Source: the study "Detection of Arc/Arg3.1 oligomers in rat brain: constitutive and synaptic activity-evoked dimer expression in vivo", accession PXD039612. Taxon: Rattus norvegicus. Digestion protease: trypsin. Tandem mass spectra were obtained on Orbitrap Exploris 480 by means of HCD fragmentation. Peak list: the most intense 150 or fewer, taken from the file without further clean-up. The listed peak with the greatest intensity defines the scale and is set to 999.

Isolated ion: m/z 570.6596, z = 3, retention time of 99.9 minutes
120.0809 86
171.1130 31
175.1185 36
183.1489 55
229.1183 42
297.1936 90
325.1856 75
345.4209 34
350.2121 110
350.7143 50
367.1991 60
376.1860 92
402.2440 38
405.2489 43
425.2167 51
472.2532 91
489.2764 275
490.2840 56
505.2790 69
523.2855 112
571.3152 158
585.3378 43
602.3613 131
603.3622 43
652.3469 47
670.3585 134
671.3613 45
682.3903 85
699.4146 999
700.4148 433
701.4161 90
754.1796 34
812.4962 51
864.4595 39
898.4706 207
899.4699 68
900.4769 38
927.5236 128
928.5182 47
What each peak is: 120.0809 [imm F], 171.1130 [a2], 175.1185 [y1], 229.1183 [int. ID], 325.1856 [int. PAGV], 350.2121 [y6++], 350.7143 [y6++ isotope], 367.1991 [b4], 376.1860 [int. FID], 402.2440 [y3], 472.2532 [y4-NH3], 489.2764 [y4], 490.2840 [y4 isotope], 505.2790 [b6-H2O], 523.2855 [b6], 585.3378 [y5-NH3], 602.3613 [y5], 603.3622 [y5 isotope], 652.3469 [b7-H2O], 670.3585 [b7], 671.3613 [b7 isotope], 682.3903 [y6-NH3], 699.4146 [y6], 700.4148 [y6 isotope], 701.4161 [y6 2nd isotope], 812.4962 [y7], 898.4706 [b9], 899.4699 [b9 isotope], 900.4769 [b9 2nd isotope], 927.5236 [y8]
Peptide: PTPAGVFIDIPISNIR (99%)
Modifications: none; Chemical formula: C79H128N20O22; Monoisotopic mass: 1708.9512 Da; Mass error: +3.4 ppm; Share of listed intensity explained: 87%; Cleavages seen: 10 of 15; Protein match: Dihydrolipoyllysine-residue acetyltransferase component of pyruvate dehydrogenase complex, mitochondrial (Dlat, P08461); Species: Rattus norvegicus; Precursor neutral mass: 1708.957 Da; Order not shown by the fragments: P1-A4, G5-V6, N14-I15